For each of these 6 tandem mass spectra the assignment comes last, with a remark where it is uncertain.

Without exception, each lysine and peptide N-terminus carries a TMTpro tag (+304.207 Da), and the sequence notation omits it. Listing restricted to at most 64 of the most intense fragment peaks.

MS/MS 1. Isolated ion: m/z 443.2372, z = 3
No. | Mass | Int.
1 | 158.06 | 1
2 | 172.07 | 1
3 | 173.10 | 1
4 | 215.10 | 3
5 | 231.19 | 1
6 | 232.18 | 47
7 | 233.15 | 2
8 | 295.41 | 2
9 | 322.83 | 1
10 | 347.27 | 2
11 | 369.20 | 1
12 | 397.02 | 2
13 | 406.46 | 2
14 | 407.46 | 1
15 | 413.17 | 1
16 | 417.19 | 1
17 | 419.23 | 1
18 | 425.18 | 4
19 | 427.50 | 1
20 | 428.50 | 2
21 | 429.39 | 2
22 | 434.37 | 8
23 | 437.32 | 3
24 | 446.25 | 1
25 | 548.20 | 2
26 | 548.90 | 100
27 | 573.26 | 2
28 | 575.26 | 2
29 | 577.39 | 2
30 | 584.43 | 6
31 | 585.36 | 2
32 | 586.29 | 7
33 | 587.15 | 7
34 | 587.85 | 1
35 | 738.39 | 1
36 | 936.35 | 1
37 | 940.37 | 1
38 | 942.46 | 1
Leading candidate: REYEVDGR (secure, 98%)
Peak assignments: y2 (232.18), y7-H2O 2+ (425.18), y7 2+ (434.37), precursor-H2O 3+ (437.32), b6 2+ (548.90), b7 2+ (577.39)

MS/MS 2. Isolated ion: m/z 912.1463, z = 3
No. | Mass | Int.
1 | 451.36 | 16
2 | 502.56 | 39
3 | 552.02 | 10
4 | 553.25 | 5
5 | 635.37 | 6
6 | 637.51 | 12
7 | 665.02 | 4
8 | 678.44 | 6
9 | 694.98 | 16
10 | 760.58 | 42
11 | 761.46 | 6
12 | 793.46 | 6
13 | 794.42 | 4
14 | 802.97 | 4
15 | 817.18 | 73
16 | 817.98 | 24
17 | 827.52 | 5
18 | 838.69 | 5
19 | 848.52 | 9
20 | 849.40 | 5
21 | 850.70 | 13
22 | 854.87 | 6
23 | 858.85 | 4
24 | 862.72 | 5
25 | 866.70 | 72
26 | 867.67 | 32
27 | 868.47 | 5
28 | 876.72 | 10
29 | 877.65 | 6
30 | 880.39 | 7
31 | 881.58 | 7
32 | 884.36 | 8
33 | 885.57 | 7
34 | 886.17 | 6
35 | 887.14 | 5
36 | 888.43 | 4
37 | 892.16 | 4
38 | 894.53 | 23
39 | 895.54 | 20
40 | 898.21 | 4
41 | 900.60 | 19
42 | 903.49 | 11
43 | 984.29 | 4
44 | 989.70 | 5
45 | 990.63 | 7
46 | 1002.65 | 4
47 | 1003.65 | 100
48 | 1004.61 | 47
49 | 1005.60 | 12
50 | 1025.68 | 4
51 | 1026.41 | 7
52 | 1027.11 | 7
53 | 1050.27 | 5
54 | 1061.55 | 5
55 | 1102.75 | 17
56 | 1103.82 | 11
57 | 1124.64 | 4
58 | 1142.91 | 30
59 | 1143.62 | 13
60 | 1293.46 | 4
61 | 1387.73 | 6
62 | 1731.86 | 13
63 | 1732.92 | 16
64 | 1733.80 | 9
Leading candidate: DNQADPNDVDMIVPLDNLK (probable, 90%)
Peak assignments: y1 (451.36), y6 2+ (502.56), y7 2+ (552.02), b9 2+ (637.51), y9-H2O 2+ (665.02), y3 (678.44), b10 2+ (694.98), b11 2+ (760.58), y4 (793.46), b12 2+ (817.18), y12 2+ (838.69), b5 (848.52), b5 13C (849.40), b13 2+ (866.70), y6 (1003.65), y6 13C (1004.61), y7 (1102.75), y7 13C (1103.82), b18 2+ (1142.91), b13 (1731.86), b13 13C (1732.92)

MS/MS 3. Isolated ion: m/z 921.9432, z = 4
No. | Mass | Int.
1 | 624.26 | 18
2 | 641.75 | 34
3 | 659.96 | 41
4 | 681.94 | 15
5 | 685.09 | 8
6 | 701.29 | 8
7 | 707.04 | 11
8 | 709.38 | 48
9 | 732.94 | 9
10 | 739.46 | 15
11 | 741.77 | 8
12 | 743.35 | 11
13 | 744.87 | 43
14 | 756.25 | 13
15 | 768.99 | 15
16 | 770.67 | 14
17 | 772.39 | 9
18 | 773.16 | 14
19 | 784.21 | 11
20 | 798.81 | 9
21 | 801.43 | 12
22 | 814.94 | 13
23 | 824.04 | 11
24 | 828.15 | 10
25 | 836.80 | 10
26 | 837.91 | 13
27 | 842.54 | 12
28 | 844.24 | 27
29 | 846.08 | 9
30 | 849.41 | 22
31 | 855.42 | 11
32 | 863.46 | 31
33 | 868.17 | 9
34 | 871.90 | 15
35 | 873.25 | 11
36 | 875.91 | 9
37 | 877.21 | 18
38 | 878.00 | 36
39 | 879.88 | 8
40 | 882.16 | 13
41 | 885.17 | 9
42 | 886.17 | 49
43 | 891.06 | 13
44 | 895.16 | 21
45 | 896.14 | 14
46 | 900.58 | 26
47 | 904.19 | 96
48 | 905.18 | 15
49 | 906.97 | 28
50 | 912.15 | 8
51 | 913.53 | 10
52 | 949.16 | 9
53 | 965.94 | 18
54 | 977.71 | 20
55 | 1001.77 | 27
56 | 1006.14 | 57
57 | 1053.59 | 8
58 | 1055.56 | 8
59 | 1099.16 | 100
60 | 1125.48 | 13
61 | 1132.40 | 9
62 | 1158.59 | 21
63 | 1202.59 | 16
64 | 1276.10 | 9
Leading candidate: GAGADGAEGAEGAVAGEGGAAASGAVSGGEDDDKSR (probable, 90%)
Peak assignments: y9 2+ (641.75), b13 2+ (659.96), y15 2+ (878.00), b19-H2O 2+ (886.17), b19 2+ (895.16), b21 2+ (965.94), y18 2+ (977.71), b22 2+ (1001.77), y19 2+ (1006.14), y21 2+ (1099.16), b26 2+ (1158.59)

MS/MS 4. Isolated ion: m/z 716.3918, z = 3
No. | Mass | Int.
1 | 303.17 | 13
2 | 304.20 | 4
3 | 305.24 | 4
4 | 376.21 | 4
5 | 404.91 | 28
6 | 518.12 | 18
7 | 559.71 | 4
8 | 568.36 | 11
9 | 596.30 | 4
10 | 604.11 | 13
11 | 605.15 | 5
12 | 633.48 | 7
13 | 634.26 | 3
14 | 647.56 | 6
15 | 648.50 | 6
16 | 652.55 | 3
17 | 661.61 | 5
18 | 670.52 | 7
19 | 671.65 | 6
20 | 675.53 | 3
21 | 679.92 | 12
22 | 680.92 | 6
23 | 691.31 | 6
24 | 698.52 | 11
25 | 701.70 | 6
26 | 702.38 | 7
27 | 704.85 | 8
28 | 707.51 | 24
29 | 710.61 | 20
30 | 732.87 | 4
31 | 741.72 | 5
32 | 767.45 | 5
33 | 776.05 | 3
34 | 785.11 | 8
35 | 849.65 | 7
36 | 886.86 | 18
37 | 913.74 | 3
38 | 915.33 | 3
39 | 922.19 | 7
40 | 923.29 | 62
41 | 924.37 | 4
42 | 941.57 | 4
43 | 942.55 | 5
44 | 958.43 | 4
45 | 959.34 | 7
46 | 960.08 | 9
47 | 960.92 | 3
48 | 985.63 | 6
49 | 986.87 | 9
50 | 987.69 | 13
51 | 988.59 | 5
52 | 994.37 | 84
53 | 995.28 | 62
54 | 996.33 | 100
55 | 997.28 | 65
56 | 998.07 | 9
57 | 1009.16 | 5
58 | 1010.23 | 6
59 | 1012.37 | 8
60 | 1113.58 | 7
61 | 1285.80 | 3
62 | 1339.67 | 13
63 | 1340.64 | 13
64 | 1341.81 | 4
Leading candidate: AKPETASSTSFEQR (secure, 98%)
Peak assignments: y2 (303.17), b1 (376.21), b2 2+ (404.91), b4 2+ (518.12), b5 2+ (568.36), b6 2+ (604.11), b7 2+ (647.56), y12 2+ (670.52), precursor-H2O 3+ (710.61), b9 2+ (741.72), y6 (767.45), b10 2+ (785.11), y13 2+ (886.86), b12 2+ (923.29), y8 (941.57), b13 2+ (986.87), y9 (1012.37), y10 (1113.58), y12 (1339.67), y12 13C (1340.64)

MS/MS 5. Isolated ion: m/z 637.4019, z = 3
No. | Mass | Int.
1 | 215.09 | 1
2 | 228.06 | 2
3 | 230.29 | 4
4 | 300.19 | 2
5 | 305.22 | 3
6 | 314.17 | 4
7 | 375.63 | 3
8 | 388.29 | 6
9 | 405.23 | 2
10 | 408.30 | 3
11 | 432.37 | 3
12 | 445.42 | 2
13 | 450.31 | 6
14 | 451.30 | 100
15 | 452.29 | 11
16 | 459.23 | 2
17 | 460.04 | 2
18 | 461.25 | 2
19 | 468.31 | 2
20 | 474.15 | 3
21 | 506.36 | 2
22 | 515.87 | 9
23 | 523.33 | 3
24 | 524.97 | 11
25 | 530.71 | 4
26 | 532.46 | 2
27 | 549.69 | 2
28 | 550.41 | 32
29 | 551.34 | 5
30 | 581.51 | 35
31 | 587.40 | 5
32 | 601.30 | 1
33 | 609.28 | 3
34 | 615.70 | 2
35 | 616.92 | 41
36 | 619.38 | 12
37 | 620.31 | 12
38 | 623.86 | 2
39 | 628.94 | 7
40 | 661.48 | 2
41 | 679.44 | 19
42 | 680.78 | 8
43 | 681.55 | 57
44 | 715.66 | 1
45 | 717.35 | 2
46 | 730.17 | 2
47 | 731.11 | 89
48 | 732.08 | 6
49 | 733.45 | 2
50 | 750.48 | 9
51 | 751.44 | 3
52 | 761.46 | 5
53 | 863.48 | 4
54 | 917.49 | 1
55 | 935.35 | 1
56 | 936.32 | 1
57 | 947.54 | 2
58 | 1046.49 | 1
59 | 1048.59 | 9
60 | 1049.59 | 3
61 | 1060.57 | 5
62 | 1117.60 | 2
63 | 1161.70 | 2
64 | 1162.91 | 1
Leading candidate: none found

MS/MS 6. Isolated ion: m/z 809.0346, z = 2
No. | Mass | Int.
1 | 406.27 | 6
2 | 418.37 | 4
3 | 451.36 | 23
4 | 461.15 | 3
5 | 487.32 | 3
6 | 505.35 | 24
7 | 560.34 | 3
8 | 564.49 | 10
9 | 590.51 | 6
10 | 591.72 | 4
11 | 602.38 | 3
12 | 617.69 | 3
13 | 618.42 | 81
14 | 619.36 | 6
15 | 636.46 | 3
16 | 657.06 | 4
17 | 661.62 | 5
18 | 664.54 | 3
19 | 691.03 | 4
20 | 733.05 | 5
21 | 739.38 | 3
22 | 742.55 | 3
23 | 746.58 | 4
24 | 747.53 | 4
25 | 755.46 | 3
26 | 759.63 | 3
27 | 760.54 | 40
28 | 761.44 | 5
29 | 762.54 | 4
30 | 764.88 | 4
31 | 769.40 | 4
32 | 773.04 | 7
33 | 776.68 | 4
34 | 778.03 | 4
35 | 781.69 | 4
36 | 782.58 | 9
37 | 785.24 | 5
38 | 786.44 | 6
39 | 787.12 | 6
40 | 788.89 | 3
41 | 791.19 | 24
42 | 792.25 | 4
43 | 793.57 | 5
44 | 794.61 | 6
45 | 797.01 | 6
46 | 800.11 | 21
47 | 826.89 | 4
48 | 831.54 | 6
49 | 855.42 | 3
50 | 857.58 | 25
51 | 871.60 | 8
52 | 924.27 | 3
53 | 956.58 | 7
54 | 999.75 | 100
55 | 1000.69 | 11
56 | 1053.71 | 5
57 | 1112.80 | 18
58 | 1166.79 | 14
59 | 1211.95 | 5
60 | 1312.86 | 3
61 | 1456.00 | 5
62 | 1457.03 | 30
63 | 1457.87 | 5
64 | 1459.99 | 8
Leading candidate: TVIPAAPVLK (uncertain, 45%); alternatively TVIPAAPVIK (uncertain, 45%)
The sequence fits with Ile and with Leu.
Peak assignments under the best match: b1 (406.27), y1 (451.36), b2-H2O (487.32), b2 (505.35), y2 (564.49), a3 (590.51), b3 (618.42), b3 13C (619.36), y4-H2O (742.55), y4 (760.54), y4 13C (761.44), b5 (786.44), precursor-H2O 2+ (800.11), y5 (831.54), b6 (857.58), y7 (999.75), y7 13C (1000.69), b8 (1053.71), y8 (1112.80), b9 (1166.79), y9 (1211.95)

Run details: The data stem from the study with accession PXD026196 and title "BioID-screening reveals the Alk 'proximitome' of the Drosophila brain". The sample was prepared from Drosophila melanogaster. Conditions of this sample: material: larval brain; extract: streptavidin pull-down of biotinylated proteins. Digestion: trypsin. These are CID spectra acquired on Orbitrap Fusion Lumos. Fragment m/z values are accurate only to about 0.5.